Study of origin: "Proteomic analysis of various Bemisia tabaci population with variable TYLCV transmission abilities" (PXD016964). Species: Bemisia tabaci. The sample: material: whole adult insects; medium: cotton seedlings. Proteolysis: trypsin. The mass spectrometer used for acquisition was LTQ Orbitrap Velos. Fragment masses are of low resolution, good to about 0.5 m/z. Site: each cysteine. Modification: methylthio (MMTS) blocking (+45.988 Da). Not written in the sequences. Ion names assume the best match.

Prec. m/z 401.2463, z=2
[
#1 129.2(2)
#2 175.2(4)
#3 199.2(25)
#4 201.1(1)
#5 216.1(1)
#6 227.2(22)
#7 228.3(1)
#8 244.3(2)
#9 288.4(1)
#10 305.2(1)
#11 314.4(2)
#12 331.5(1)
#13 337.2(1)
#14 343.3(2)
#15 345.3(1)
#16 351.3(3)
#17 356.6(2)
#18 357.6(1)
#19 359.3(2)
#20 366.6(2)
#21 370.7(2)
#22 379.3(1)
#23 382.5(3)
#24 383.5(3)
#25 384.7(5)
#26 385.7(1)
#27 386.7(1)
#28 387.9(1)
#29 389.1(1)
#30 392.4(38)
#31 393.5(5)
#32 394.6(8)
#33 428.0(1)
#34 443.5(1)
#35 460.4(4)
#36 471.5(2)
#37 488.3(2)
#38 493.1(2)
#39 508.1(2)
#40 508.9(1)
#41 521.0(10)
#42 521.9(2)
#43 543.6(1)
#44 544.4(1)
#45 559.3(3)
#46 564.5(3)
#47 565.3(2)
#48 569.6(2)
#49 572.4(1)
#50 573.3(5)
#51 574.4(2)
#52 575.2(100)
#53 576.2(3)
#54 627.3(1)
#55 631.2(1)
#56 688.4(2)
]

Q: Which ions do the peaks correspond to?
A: y1 175.2, a2 199.2, b2 227.2, y3 359.3, prec-H2O++ 392.4, y4 488.3, y5 575.2, y5 isotope 576.2

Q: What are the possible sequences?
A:
* LISEAIR | very strong

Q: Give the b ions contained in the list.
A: b2.

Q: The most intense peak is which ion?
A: m/z 575.2 corresponds to y5, i.e. the last 5 residues (SEAIR), charge 1+.

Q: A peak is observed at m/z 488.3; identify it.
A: m/z 488.3 corresponds to y4, i.e. the last 4 residues (EAIR), charge 1+.

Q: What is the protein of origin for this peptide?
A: Large ribosomal subunit protein bL17m (BEMITA_LOCUS6164, A0A9P0AA88), residues 74 to 80 (shared; other genes: 1).